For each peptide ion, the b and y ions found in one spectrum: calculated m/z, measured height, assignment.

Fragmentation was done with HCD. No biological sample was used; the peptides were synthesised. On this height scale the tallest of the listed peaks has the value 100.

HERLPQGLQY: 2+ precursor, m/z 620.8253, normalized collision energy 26
> 182.0812 (17) y1
> 267.1088 (8) b2
> 310.1397 (12) y2
> 381.2063 (4) b6²⁺
> 409.7170 (11) b7²⁺
> 423.2099 (5) b3
> 466.2591 (29) b8²⁺
> 480.2453 (3) y4
> 530.2883 (100) b9²⁺
> 536.2939 (13) b4
> 633.3467 (1) b5
> 705.3566 (9) y6
> 761.4053 (9) b6
> 818.4407 (9) y7
> 931.5108 (33) b8
> 974.5418 (8) y8
> 1103.5844 (10) y9

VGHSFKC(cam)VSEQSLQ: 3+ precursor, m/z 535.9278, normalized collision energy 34
> 147.0764 (100) y1
> 260.1605 (8) y2
> 294.1561 (16) b3
> 381.1881 (8) b4
> 408.6947 (2) b7²⁺
> 458.2289 (3) b8²⁺
> 501.7449 (6) b9²⁺
> 528.2565 (8) b5
> 566.2662 (7) b10²⁺
> 630.2955 (6) b11²⁺
> 673.8115 (7) b12²⁺
> 816.3821 (3) b7
> 915.4506 (7) b8
> 1002.4825 (4) b9
> 1131.5251 (4) b10

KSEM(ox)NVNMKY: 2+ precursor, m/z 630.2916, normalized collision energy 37
> 182.0812 (100) y1
> 216.1343 (11) b2
> 310.1761 (83) y2
> 345.1768 (11) b3
> 441.2166 (11) y3
> 492.2122 (11) b4
> 539.7546 (6) b9²⁺
> 555.2595 (22) y4
> 606.2552 (39) b5
> 705.3236 (50) b6
> 768.3709 (6) y6
> 819.3665 (67) b7
> 950.4070 (28) b8
> 1131.4810 (6) y9

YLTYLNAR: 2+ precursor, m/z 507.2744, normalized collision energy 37
> 175.1190 (14) y1
> 246.1561 (4) y2
> 277.1547 (15) b2
> 360.1990 (17) y3
> 378.2024 (6) b3
> 473.2831 (30) y4
> 636.3464 (33) y5
> 737.3940 (100) y6
> 850.4781 (14) y7

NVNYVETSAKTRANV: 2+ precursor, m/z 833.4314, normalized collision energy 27
> 214.1186 (40) b2
> 328.1616 (40) b3
> 491.2249 (40) b4
> 560.3151 (20) y5
> 590.2933 (10) b5
> 669.8542 (10) y12²⁺
> 682.3519 (10) b12²⁺
> 688.4100 (10) y6
> 717.8704 (10) b13²⁺
> 726.8757 (100) y13²⁺
> 759.4471 (10) y7
> 774.8919 (20) b14²⁺
> 776.4099 (10) y14²⁺
> 846.4792 (30) y8
> 947.5269 (40) y9
> 1076.5695 (80) y10
> 1175.6378 (60) y11
> 1338.7012 (20) y12
> 1452.7441 (20) y13